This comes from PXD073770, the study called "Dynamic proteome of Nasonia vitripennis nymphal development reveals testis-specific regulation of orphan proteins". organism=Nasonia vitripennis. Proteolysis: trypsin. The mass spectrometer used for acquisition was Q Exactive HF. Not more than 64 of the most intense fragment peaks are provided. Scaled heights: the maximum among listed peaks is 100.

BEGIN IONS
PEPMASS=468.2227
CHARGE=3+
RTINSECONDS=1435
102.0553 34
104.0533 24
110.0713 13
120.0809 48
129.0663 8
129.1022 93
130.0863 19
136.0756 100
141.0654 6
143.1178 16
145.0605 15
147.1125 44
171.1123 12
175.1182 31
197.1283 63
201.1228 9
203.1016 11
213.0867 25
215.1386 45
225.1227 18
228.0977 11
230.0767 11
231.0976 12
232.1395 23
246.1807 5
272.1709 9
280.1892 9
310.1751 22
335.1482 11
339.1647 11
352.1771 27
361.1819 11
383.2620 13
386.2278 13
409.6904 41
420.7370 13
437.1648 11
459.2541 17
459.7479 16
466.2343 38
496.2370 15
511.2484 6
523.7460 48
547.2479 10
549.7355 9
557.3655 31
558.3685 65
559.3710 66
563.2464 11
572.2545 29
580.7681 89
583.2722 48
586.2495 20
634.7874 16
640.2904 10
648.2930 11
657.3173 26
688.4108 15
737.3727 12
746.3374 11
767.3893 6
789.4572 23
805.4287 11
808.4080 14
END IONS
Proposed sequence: ELNDLDRGEEGR
Posterior probability: 99%
Modifications: none
Elemental formula: C55H91N19O24
Mass error: -1.5 ppm
Share of listed intensity explained: 29%
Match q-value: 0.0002
Precursor neutral mass: 1401.646 Da
Residues whose order the peaks leave open: E1-L2, G8-E9
Fragment annotation:
* 102.06 = a1
* 175.12 = y1
* 215.14 = a2
* 225.12 = b2-H2O
* 232.14 = y2
* 339.16 = b3-H2O
* 352.18 = y6++
* 361.18 = y3
* 409.69 = y7++
* 466.23 = y8++
* 523.75 = y9++
* 547.25 = y5
* 572.25 = y10-NH3++
* 580.77 = y10++
Probable second peptide in the scan: KLGDNEYSGEYK (3+, m/z 468.22): y1 147.11, y2 310.18, y4 496.24, y5 583.27, b6 657.32, y6 746.34